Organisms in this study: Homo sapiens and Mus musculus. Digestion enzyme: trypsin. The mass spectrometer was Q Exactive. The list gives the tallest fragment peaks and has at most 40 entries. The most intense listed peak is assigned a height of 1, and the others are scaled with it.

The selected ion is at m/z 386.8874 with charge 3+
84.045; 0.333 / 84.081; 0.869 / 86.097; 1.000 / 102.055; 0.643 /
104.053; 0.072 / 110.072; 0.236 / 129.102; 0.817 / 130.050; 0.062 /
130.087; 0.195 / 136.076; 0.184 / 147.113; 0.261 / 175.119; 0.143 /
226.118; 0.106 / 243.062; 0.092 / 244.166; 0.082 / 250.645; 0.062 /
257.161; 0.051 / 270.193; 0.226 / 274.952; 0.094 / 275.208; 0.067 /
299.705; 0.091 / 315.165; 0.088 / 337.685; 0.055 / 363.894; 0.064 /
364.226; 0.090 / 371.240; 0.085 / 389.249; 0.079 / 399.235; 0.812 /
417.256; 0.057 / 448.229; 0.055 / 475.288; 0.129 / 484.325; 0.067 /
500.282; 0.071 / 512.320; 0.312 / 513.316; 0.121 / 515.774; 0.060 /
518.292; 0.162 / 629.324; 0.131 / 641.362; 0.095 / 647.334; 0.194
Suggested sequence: RIEIEENKK, probability 0.99
Modifications: none
Molecular formula: C49H87N15O17
Calculated mass: 1157.6404 Da
Mass error: -0.1 ppm
Explained intensity: 78%
Backbone bonds with an ion: 7 of 8
Protein: E3 ubiquitin-protein ligase RNF10 (RNF10, Q8N5U6)
Protein's organism: Homo sapiens
Marked peaks: 84.045 -> Imm-E-H2O | 84.081 -> Imm-K-NH3 | 86.097 -> Imm-L/I | 102.055 -> Imm-E | 129.102 -> y(1)-H2O | 130.087 -> y(1)-NH3 | 147.113 -> y(1) | 250.645 -> y(4)-H2O²⁺ | 270.193 -> b(2) | 275.208 -> y(2) | 315.165 -> y(5)-H2O²⁺ | 371.240 -> a(3) | 389.249 -> y(3) | 399.235 -> b(3) | 484.325 -> a(4) | 500.282 -> y(4)-H2O | 512.320 -> b(4) | 518.292 -> y(4) | 629.324 -> y(5)-H2O | 641.362 -> b(5) | 647.334 -> y(5)